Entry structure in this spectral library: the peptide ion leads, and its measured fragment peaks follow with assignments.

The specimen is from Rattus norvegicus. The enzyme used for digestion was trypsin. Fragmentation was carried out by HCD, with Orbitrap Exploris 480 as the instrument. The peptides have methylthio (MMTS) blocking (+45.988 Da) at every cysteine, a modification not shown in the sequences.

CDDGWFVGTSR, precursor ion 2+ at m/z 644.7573
110.0714 6
120.0809 14 immonium F
122.0093 15 a1
129.1023 5
130.0659 3
136.0757 7
147.1129 6
159.0916 20 immonium W
173.1284 26
175.1189 12 y1
199.1799 4
201.1237 10
219.0258 7
227.1765 3
237.0361 9 a2
244.1094 5 internal-GW
262.1516 3 y2
265.0312 11 b2
288.0818 3 internal-DDG
359.1348 7 internal-DGW
363.2002 4 y3
380.0586 7 b3
402.2097 3 y4-H2O
403.1882 3
420.2201 49 y4
426.2341 7
437.0800 8 b4
458.2994 7
472.1684 6
488.1924 3
519.2889 41 y5
521.1158 3
553.2907 5
559.3506 3
575.3164 9
577.1538 7
578.1457 3
595.1633 18 a5
615.3686 6
623.1614 7 b5
635.3052 3
635.7957 4
649.3321 3 y6-NH3
666.3570 100 y6
688.4020 15
694.3172 3
700.3605 4
701.3574 6
742.2236 3
770.2272 4 b6
801.4802 6
835.4471 18
841.3898 4
852.4346 17 y7
909.4567 22 y8
916.5081 9
957.5622 4
958.5922 4
987.5480 4
1024.4866 19 y9
1074.5829 5
1086.6121 3
1087.6100 8
1139.5118 4 y10
ID confidence: 0.99